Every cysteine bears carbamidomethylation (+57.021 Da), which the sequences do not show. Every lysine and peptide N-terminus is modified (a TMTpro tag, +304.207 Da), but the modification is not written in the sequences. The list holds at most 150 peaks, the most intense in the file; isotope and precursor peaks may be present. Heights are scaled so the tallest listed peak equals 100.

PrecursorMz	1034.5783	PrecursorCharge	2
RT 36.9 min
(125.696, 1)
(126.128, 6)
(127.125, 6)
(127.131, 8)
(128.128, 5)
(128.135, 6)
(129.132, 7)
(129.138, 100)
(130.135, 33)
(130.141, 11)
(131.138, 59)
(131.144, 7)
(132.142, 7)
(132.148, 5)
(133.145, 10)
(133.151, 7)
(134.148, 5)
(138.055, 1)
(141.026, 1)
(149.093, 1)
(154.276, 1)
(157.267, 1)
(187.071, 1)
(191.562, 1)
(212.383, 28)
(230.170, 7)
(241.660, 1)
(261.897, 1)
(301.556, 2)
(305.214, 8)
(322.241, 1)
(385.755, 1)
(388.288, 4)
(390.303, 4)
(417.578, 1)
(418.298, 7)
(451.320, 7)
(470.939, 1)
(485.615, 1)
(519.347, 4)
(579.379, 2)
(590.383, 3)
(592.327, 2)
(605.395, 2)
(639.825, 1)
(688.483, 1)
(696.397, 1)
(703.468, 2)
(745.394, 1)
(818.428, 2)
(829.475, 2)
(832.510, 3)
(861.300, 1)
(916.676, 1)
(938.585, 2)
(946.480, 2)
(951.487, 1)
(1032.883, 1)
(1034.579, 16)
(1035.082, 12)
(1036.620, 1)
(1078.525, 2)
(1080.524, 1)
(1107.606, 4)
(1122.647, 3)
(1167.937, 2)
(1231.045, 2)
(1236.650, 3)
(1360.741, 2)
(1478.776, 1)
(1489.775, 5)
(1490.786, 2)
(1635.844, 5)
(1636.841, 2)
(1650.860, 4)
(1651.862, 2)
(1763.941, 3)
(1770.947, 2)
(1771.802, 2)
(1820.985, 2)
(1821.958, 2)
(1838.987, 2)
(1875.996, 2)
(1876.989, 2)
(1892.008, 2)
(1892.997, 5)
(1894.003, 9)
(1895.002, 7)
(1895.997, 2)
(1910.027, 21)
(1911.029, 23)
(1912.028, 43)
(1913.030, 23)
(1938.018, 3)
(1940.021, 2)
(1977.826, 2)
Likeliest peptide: LTALEERENEQK
Probability: 99%
Mods: only the fixed ones
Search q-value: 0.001
Protein match: Spectrin beta chain, non-erythrocytic 2 (Sptbn2, Q9QWN8)
Residues: 2075-2086
Organism: Rattus norvegicus
Stretches of unproven order: R7-N9
Fragment assignments:
reporter	126.128
reporter	127.125
reporter	127.131
reporter	128.128
reporter	128.135
reporter	129.132
reporter	129.138
reporter	130.135
reporter	130.141
reporter	131.138
reporter	131.144
reporter	132.142
reporter	132.148
reporter	133.145
reporter	133.151
reporter	134.148
whole tag	305.214
a1	390.303
b1	418.298
y1	451.320
b2	519.347
y2	579.379
b3	590.383
b4	703.468
b10^2+	745.394
b5	832.510
precursor^2+	1034.579
precursor^2+ M+1	1035.082
y6	1107.606
y7	1236.650
b9	1360.741
y9	1478.776
b10	1489.775
b10 M+1	1490.786
y11	1650.860
y11 M+1	1651.862

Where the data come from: Sample from Rattus norvegicus. Experimental condition: material: whole brain. Protein cleavage by trypsin. Instrument and fragmentation method: Orbitrap Fusion, HCD.